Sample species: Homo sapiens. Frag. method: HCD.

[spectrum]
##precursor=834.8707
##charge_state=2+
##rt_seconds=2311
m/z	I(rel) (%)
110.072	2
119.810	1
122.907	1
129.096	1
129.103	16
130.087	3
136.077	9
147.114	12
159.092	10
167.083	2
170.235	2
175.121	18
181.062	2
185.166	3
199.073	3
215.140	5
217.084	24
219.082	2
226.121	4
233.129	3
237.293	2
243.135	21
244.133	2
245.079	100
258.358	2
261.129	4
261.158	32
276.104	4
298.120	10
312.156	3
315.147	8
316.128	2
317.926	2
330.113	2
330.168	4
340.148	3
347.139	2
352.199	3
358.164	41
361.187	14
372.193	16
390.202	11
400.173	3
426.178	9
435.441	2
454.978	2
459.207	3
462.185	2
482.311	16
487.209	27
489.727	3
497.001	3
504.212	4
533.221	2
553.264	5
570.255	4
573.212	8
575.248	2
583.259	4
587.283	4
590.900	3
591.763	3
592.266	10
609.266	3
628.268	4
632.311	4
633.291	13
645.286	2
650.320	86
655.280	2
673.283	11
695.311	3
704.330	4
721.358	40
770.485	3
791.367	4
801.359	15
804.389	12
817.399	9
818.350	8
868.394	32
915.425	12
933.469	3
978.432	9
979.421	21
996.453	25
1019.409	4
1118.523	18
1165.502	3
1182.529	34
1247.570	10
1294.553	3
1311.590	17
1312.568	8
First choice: DEIEWQM(ox)APYENK [confident, 99%]
Modifications: oxidation on M7
Elemental formula: C73H105N17O26S
Calculated monoisotopic mass: 1667.7137 Da
Precursor error: +7.9 ppm
Cleavages seen: 11 of 12
Protein match: Disintegrin and metalloproteinase domain-containing protein 30 (ADAM30, Q9UKF2)
Organism: Homo sapiens
Residues whose order the peaks leave open: D1-E2
Matched peaks:
y1-H2O: 129.103
y1-NH3: 130.087
imm. Y: 136.077
y1: 147.114
imm. W: 159.092
internal-EI-CO: 215.140
a2: 217.084
internal-M(ox)A: 219.082
internal-EI: 243.135
y2-NH3: 244.133
b2: 245.079
y2: 261.158
internal-QM(ox): 276.104
internal-WQ: 315.147
a3: 330.168
b3-H2O: 340.148
internal-QM(ox)A: 347.139
b3: 358.164
y6 2+: 361.187
y3-H2O: 372.193
y3: 390.202
internal-WQM(ox): 462.185
b4: 487.209
y8-H2O 2+: 489.727
internal-PYEN: 504.212
internal-WQM(ox)A: 533.221
y4: 553.264
y9-NH3 2+: 583.259
y9 2+: 591.763
y5-H2O: 632.311
y5-NH3: 633.291
y5: 650.320
b5-H2O: 655.280
b5: 673.283
y6-NH3: 704.330
y6: 721.358
y7: 868.394
y8-H2O: 978.432
y8-NH3: 979.421
y8: 996.453
b8: 1019.409
y9-NH3: 1165.502
y9: 1182.529
y10-NH3: 1294.553
y10: 1311.590